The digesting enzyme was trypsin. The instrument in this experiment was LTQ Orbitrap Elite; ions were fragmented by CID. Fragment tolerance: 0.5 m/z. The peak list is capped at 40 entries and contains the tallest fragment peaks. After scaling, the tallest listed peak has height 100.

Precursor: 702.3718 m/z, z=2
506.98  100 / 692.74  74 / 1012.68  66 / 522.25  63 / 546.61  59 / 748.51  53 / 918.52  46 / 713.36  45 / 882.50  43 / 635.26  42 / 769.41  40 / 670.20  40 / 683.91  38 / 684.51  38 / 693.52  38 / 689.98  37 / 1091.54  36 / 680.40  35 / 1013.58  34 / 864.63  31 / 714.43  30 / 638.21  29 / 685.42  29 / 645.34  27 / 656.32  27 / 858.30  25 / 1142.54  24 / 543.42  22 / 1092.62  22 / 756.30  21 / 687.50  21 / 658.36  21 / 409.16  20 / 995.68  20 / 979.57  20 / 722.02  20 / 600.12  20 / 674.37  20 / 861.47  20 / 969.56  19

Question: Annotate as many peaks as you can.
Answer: [(409.16, "y3 +DM[+15.9949]K"), (522.25, "y4 +L"), (635.26, "y5 +L"), (748.51, "y6 +L"), (861.47, "y7 +L"), (918.52, "y8 +G"), (656.32, "b7"), (769.41, "b8 +L"), (882.50, "b9 +L"), (995.68, "b10 +L")]

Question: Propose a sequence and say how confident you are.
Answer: IADDAGLLLLDM[+15.9949]K
Reliability: 0.90